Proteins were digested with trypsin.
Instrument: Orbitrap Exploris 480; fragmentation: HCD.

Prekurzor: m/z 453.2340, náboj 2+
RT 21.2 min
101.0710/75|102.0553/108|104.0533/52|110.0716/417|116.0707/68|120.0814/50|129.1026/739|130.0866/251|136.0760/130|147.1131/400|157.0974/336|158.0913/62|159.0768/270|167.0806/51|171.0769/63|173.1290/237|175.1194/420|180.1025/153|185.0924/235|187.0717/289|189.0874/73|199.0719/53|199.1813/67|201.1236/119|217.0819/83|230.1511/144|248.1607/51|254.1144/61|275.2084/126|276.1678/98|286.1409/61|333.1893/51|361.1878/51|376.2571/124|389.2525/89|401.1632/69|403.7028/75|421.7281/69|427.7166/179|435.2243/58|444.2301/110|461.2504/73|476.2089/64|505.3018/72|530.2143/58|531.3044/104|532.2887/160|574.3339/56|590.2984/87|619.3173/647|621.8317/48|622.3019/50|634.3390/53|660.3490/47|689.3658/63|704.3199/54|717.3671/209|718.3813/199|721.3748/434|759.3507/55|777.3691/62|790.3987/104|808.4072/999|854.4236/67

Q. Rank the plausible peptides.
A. PSSEETKK
Estimated probability: 99%

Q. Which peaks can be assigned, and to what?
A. y7 808.4072 | y1-H2O 129.1026 | y6 721.3748 | y1 147.1131 | a2 157.0974 | y1-NH3 130.0866 | b2 185.0924 | y2 275.2084 | y3 376.2571 | parent-H2O++ 444.2301 | imm. E 102.0553 | y7-H2O 790.3987 | y4 505.3018 | b4 401.1632 | b3-H2O 254.1144 | b5 530.2143 | b7 759.3507 | y5 634.3390 | y6++ 361.1878 | b2-H2O 167.0806

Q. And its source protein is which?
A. Elongation factor 1-gamma (692391, A0A8R2DL95), residues 436 to 443 (other genes whose proteins hold it: 1).

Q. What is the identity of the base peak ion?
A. m/z 808.4072 corresponds to y7, i.e. the last 7 residues (SSEETKK), charge 1+.